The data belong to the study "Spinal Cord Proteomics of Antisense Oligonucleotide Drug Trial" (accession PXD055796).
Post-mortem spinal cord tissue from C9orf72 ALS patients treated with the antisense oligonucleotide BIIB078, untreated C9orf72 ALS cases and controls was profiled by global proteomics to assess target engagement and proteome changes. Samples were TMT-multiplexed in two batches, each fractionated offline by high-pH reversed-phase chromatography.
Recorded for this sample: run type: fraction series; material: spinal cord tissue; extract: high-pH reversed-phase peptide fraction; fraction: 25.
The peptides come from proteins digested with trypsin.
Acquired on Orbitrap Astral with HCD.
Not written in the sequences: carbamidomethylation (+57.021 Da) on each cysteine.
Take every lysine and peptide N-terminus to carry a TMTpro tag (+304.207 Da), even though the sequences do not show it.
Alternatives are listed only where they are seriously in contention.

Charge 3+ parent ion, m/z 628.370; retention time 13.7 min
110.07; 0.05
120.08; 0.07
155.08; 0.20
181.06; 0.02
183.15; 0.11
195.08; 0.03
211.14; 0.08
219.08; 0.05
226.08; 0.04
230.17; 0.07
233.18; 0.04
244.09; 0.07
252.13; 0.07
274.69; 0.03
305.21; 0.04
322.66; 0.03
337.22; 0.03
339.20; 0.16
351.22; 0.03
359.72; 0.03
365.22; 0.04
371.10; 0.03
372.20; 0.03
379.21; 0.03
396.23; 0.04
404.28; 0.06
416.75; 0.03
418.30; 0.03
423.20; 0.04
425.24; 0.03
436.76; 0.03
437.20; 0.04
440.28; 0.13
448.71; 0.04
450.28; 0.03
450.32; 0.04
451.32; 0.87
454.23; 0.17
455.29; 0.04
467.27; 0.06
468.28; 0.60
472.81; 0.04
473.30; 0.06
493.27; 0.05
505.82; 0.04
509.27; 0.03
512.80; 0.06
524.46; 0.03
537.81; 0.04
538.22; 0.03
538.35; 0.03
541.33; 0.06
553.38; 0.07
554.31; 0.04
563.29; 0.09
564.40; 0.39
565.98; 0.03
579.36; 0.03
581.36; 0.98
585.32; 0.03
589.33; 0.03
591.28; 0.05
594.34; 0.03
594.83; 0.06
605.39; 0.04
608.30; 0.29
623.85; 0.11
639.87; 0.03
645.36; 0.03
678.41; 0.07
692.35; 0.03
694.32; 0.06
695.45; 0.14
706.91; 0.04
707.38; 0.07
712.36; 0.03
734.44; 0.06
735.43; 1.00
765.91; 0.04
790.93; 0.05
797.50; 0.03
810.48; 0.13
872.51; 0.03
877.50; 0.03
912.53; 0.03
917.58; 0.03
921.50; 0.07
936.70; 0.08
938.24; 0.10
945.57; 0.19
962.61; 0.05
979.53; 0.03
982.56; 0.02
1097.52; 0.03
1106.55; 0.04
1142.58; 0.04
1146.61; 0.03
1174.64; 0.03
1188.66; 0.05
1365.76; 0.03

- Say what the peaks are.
  155.08 = internal PG; 183.15 = internal LP-CO; 211.14 = internal LP; 244.09 = internal QD; 252.13 = internal PGP; 305.21 = tag ion; 339.20 = internal PLQ; 365.22 = internal LPGP; 396.23 = internal GPLQ; 440.28 = a1; 451.32 = y1; 454.23 = internal PLQD; 468.28 = b1; 493.27 = internal PGPLQ; 564.40 = y2; 581.36 = b2; 594.34 = y8-H2O²⁺; 594.83 = y8-NH3²⁺; 608.30 = internal PGPLQD; 678.41 = b3; 695.45 = y3; 735.43 = b4; 917.58 = a6; 921.50 = y5-NH3; 945.57 = b6; 1188.66 = b8

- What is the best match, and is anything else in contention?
  YLPGPLQDMLK
P(correct): 99%

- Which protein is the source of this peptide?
  Complexin-1 (CPLX1, O14810), residues 123 to 133.

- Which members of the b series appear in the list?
  b1, b2, b3, b4, b6 and b8.

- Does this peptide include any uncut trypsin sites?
  Zero.

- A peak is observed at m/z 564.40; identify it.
  It is y2 at m/z 564.40: the last 2 residues (LK), charge 1+.